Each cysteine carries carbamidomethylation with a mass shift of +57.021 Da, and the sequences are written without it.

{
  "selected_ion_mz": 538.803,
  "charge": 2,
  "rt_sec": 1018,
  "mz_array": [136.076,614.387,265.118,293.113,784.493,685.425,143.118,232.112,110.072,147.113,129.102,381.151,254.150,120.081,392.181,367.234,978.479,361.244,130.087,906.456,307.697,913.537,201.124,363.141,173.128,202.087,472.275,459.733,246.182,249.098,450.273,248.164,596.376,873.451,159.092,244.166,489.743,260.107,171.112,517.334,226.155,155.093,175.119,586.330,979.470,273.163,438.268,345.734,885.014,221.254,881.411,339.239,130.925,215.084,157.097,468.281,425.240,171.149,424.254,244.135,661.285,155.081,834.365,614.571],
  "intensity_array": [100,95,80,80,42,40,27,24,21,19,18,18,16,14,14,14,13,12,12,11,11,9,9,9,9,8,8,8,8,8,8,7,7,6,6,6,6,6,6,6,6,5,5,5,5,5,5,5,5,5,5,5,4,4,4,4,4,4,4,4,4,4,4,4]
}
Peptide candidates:
1. YEVAPGVLTK (confidence 99%)
Modifications: none; Chemical formula: C50H81N11O15; Matched intensity: 67%; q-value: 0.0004; Protein: Citrate synthase, mitochondrial (CIT1, P00890); Protein positions: 392-401; Species: Saccharomyces cerevisiae; Observed mass: 1075.591 Da; Cleavage: one end was not made by the enzyme; Order not shown by the fragments: G6-V7
Explained peaks: 129.102 = y1-H2O | 130.087 = y1-NH3 | 136.076 = imm(Y) | 143.118 = VA-CO internal | 147.113 = y1 | 155.081 = PG internal | 157.097 = GV internal | 171.112 = VA internal | 248.164 = y2 | 254.150 = PGV internal | 265.118 = a2 | 293.113 = b2 | 307.697 = y6++ | 361.244 = y3 | 367.234 = PGVL internal | 392.181 = b3 | 468.281 = PGVLT internal | 517.334 = y5 | 596.376 = y6-H2O | 614.387 = y6 | 685.425 = y7 | 784.493 = y8 | 913.537 = y9

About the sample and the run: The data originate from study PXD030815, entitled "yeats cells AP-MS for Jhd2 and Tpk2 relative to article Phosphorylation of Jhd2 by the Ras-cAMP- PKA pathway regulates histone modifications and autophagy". Sample from Saccharomyces cerevisiae. Sample conditions: material: affinity-purified protein complexes from cell lysate; medium: YPD rich medium; time: grown to OD600 1.0; extract: anti-FLAG or IgG bead affinity purification, on-bead trypsin digest. Enzymatic digestion was performed using trypsin. Setup: Q Exactive HF, HCD.